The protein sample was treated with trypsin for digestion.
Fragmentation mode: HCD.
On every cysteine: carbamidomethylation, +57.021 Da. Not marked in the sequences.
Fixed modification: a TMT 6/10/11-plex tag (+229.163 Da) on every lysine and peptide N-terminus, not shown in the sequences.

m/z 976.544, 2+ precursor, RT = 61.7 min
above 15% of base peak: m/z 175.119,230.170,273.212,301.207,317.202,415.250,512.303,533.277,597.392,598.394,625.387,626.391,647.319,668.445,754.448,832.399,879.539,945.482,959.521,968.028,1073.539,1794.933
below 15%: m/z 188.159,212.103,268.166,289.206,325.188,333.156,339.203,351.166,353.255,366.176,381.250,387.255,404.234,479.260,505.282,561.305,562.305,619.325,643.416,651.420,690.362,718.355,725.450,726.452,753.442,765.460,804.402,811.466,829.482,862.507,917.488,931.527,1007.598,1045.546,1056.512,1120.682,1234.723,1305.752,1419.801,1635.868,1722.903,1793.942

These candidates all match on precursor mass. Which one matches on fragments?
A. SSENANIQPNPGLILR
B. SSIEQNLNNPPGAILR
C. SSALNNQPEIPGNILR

Chosen: A (SSENANIQPNPGLILR). b and y ions with a match: 17 for A, 5 for B and 4 for C.

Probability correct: 99%
Fragment matches: y1 = 175.119; whole tag = 230.170; internal PGL = 268.166; a1 = 289.206; b1 = 317.202; internal IQP = 339.203; internal PNPG = 366.176; internal PGLI = 381.250; b2 = 404.234; internal PNPGL = 479.260; a3 = 505.282; b3 = 533.277; a4 = 619.325; b4 = 647.319; y6-NH3 = 651.420; y6 = 668.445; a5 = 690.362; b5 = 718.355; y7-NH3 = 765.460; a6 = 804.402; b6 = 832.399; y8-NH3 = 862.507; y8 = 879.539; a7 = 917.488; b7 = 945.482; p-NH3^2+ = 968.028; y9 = 1007.598; a8 = 1045.546; b8-NH3 = 1056.512; b8 = 1073.539; y10 = 1120.682; y11 = 1234.723; y12 = 1305.752; y13 = 1419.801; y15 = 1635.868